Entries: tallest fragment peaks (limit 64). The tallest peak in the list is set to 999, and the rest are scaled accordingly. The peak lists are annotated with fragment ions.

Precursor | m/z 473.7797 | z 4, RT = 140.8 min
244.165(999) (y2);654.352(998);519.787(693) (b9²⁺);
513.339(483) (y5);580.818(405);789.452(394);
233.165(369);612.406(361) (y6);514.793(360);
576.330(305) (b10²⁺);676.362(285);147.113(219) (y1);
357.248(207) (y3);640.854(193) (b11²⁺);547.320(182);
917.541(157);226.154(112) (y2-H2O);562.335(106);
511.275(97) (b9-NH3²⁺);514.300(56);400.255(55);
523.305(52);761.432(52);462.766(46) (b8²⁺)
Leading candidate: DNKTVRPLNIEVGVLPK
Confidence: secure
Molecular formula: C84H146N24O25
Matched intensity: 52%
Cleavages seen: 8 of 16
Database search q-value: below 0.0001
Protein match: Polyribonucleotide nucleotidyltransferase (pnp, Q88DW0)
Position in protein: 321-337
Order not shown by the fragments: D1-L8, G13-V14

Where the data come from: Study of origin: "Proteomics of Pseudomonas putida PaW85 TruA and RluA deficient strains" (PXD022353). The sample analysed here came from Pseudomonas putida KT2440. Experimental condition: strain: PaW85 (KT2440 isogenic); material: whole cells; genotype: truA deletion; medium: M9 glucose + casamino acids; time: mid-log phase. The protease used was trypsin. MS instrument: LTQ Orbitrap XL.